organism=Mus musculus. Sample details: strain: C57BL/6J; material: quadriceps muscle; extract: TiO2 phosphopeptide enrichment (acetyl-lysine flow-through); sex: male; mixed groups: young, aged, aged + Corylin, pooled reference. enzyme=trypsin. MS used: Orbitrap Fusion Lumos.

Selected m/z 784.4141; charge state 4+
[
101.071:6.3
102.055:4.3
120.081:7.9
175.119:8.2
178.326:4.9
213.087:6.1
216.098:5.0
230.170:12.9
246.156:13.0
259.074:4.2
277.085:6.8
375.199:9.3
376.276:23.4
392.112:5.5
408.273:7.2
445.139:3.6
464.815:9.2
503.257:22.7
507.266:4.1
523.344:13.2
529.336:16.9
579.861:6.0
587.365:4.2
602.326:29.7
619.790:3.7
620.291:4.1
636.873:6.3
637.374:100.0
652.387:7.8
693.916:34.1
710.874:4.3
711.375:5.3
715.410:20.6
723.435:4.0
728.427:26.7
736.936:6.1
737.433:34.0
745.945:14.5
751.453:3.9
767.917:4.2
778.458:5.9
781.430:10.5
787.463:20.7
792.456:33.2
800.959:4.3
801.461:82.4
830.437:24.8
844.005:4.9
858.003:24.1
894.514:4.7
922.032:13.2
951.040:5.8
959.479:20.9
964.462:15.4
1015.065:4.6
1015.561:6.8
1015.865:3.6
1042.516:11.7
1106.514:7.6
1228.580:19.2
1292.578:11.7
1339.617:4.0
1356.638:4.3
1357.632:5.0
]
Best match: (tmt)-K(succ)K(tmt)LETDISQIQGEM(ox)EDIVQEAR [0.70]
Measured neutral mass: 3133.627 Da
Fragment matches: 637.374 (b6++), 801.461 (b9++), 693.916 (b7++), 737.433 (b8++), 792.456 (b9-H2O++), 602.326 (y5), 728.427 (b8-H2O++), 830.437 (y7), 858.003 (b10++), 503.257 (y4), 959.479 (y8), 715.410 (y6), 1228.580 (y11-CH4SO), 529.336 (b4++), 922.032 (b11++), 246.156 (y2), 230.170 (intact tag), 1292.578 (y11), 1042.516 (y9-CH4SO), 375.199 (y3), 464.815 (b3++), 175.119 (y1), 1106.514 (y9), 408.273 (b2++), 277.085 (internal EM(ox)), 1015.561 (b13++ isotope), 101.071 (imm. Q), 579.861 (b5++), 392.112 (internal M(ox)ED), 216.098 (internal SQ), 1357.632 (y12-CH4SO isotope), 1015.065 (b13++), 102.055 (imm. E), 1356.638 (y12-CH4SO), 259.074 (internal EM(ox)-H2O)